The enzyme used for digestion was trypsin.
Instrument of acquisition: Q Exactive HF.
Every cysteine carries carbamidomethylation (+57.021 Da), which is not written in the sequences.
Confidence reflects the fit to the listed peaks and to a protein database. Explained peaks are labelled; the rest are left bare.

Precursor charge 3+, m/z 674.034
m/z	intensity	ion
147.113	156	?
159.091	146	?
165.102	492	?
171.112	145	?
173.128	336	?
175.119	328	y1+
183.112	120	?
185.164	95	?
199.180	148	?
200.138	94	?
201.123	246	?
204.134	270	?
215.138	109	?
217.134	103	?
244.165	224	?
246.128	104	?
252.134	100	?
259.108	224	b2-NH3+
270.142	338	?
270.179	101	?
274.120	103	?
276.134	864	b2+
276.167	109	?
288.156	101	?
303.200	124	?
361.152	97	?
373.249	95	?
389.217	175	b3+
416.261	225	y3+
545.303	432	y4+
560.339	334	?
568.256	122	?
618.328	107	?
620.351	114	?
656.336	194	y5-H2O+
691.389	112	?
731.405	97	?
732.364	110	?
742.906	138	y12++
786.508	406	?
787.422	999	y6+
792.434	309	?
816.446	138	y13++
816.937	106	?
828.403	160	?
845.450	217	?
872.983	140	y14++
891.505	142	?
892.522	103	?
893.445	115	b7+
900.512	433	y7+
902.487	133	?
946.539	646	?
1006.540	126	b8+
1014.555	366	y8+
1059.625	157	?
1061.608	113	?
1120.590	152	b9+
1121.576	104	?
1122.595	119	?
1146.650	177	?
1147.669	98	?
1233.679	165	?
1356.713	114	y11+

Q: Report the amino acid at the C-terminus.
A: Arginine, written R.

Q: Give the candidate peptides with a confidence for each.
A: {"FQIFKDNLNLIEELQR": "99%"}

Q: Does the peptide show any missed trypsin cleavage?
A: n = 1; after K5.

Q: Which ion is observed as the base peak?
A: m/z 787.422: y6+, the last 6 residues (IEELQR), charge 1+.

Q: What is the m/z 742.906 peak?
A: The ion at m/z 742.906 is y12++, corresponding to the last 12 residues (KDNLNLIEELQR), charge 2+.